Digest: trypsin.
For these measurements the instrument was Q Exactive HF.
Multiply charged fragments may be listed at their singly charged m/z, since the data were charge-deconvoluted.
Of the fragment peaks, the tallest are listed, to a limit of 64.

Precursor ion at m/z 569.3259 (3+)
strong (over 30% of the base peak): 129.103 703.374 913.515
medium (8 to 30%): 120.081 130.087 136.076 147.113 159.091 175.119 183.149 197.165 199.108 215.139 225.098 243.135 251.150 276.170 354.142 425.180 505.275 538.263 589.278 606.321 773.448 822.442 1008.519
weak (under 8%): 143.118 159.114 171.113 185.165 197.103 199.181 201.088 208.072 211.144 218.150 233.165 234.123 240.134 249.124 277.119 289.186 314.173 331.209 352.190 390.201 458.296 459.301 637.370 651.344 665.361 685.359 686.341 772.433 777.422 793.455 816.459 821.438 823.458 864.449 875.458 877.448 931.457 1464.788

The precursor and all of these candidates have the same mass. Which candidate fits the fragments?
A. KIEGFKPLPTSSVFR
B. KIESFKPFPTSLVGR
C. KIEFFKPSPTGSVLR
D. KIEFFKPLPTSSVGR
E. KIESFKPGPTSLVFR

KIEFFKPLPTSSVGR, candidate D. Compare the matched b and y ions: 2 for A, 3 for B, 6 for C, 11 for D and 2 for E.

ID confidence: secure, 99%
Peak annotations: 703.374 -> y(7); 913.515 -> y(9); 606.321 -> y(6); 120.081 -> imm(F); 505.275 -> y(5); 175.119 -> y(1); 665.361 -> b(5); 685.359 -> y(7)-H2O; 390.201 -> IEF internal; 816.459 -> y(8); 1464.788 -> y(13); 793.455 -> b(6); 352.190 -> y(7)(2+); 331.209 -> y(3); 637.370 -> a(5)